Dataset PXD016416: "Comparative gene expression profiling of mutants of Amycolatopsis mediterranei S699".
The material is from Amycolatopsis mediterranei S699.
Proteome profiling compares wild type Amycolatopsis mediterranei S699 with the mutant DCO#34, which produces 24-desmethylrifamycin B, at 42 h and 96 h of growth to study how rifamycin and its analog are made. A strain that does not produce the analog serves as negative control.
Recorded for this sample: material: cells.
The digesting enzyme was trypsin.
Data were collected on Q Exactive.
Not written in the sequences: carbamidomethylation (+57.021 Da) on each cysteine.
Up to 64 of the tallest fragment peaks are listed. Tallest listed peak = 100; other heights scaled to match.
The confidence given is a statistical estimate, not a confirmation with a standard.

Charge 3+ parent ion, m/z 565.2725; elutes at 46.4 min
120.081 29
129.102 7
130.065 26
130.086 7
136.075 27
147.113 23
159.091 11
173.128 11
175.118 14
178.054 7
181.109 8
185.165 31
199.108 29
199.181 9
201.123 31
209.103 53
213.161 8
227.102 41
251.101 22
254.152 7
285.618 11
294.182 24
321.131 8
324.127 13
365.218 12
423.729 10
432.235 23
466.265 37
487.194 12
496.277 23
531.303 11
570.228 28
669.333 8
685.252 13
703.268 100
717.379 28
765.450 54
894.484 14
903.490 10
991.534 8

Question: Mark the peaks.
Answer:
y1	147.113
y2	294.182
y3	365.218
y4	466.265
y7	765.450
y8	894.484
y9	991.534
y9²⁺	496.277
b2	209.103
b3	324.127
b4	487.194
b6	703.268
y1-H2O	129.102
y1-NH3	130.086
b5-H2O	570.228
b5-H2O²⁺	285.618
b6-H2O	685.252
a2	181.109
int SL-CO	173.128
int LV-CO	185.165
int PE-CO	199.108
int SL	201.123
int LV	213.161
int PE	227.102
imm F	120.081
imm Y	136.075

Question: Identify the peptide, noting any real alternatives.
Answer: HADYTDPESLVTAFK, 0.99

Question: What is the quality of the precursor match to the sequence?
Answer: The error is -2.3 ppm, given a calculated m/z of 565.2738.

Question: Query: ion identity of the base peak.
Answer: m/z 703.268 is due to b6, that is, the first 6 residues (HADYTD), charge 1+.

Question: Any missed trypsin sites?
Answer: Count: 0.

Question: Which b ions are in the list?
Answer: b2, b3, b4 and b6.